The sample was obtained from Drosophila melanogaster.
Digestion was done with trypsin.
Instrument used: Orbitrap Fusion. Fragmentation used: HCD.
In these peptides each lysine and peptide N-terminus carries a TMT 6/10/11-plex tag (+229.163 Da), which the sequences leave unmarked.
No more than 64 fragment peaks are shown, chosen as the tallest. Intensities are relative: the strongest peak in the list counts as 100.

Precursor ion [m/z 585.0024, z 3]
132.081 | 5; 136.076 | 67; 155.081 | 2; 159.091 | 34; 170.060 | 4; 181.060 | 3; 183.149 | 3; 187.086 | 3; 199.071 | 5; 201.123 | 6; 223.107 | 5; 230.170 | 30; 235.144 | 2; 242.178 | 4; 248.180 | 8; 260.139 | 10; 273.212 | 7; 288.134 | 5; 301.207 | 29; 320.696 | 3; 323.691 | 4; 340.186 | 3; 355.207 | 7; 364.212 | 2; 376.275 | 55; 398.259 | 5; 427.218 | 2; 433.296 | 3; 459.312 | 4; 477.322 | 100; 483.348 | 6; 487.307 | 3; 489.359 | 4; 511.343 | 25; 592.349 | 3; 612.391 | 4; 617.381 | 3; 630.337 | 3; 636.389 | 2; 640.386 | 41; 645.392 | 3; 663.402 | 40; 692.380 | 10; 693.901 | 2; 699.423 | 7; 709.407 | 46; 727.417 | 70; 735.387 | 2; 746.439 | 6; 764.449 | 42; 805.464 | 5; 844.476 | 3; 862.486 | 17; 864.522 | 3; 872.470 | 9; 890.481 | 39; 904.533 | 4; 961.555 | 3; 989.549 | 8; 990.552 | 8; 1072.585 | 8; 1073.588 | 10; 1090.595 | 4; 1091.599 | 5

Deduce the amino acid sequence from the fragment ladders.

With m/z 585.0024 and charge 3+, the precursor has a neutral mass of 1751.985 Da.

From a start of water plus a proton (19.018), the y ions read from the C-terminal end:
y1 376.275: +357.257 = K(+229.16)
y2 477.322: +101.047 = T
y3 663.402: +186.080 = W
y4 764.449: +101.047 = T
Last y ion to whole peptide (MH+): 988.54 = a gap, left open

Series: b; read from: N-terminus; start: a proton (1.007):
b1 301.207: +300.200 = A with the terminal +229.16
b2 398.259: +97.052 = P
b3 511.343: +113.084 = L/I
b4 640.386: +129.043 = E
b5 727.417: +87.031 = S
b6 890.481: +163.064 = Y
b7 989.549: +99.068 = V
b8 1090.595: +101.046 = T
MH+ - H2O - last b ion: 644.39 = a gap, left open

The peptide assignment is APIESYVTWTK, for which the calculated mass is 1751.986 Da. These steps cannot tell L from I.

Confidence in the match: very high, 99%
Annotation: 376.28 -> y1; 477.32 -> y2; 663.40 -> y3; 764.45 -> y4; 301.21 -> b1; 398.26 -> b2; 511.34 -> b3; 640.39 -> b4; 727.42 -> b5; 890.48 -> b6; 989.55 -> b7; 1090.60 -> b8; 459.31 -> y2-H2O; 645.39 -> y3-H2O; 323.69 -> y3-NH3^2+; 746.44 -> y4-H2O; 709.41 -> b5-H2O; 872.47 -> b6-H2O; 1072.59 -> b8-H2O; 273.21 -> a1; 483.35 -> a3; 612.39 -> a4; 699.42 -> a5; 862.49 -> a6; 961.56 -> a7; 201.12 -> internal VT; 260.14 -> internal TW-CO; 288.13 -> internal TW; 340.19 -> internal PIE; 427.22 -> internal PIES; 136.08 -> Y immonium; 159.09 -> W immonium; 230.17 -> whole tag; 990.55 -> b7 13C; 1073.59 -> b8-H2O 13C; 1091.60 -> b8 13C